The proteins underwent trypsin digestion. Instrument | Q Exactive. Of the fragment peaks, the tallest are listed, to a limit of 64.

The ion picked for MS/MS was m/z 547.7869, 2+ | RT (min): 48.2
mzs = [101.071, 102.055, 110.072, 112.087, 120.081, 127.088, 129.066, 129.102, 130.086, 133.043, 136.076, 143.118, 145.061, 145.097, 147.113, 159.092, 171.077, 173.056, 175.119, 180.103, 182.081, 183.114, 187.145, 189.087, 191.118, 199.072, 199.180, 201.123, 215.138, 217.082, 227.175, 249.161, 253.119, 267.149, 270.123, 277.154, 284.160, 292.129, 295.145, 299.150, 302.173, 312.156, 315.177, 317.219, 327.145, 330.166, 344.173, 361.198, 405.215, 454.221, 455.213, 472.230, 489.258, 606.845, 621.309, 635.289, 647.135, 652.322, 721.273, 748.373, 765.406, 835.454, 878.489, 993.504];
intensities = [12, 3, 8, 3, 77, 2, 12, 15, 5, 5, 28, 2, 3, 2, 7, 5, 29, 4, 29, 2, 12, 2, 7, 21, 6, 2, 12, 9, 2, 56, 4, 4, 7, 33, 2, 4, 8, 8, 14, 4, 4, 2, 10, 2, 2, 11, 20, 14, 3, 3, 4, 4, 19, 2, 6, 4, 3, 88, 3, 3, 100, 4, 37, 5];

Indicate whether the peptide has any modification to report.
The answer is no.

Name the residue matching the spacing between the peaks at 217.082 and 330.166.
Between the peaks lies a gap of 113.084, matching leucine or isoleucine (L/I), for which the residue mass is 113.084.

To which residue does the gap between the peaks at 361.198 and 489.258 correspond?
The gap amounts to 128.060; the matching residue is glutamine (Q) at residue mass 128.059.

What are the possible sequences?
1. TDILYQWR [99%]

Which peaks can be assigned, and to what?
101.071 imm(Q) | 112.087 imm(R-NH3) | 136.076 imm(Y) | 159.092 imm(W) | 175.119 y1 | 189.087 a2 | 199.072 b2-H2O | 199.180 int(IL-CO) | 217.082 b2 | 227.175 int(IL) | 249.161 int(LY-CO) | 277.154 int(LY) | 292.129 int(YQ) | 302.173 a3 | 312.156 b3-H2O | 330.166 b3 | 344.173 y2-NH3 | 361.198 y2 | 405.215 int(LYQ) | 472.230 y3-NH3 | 489.258 y3 | 635.289 y4-NH3 | 652.322 y4 | 748.373 y5-NH3 | 765.406 y5 | 878.489 y6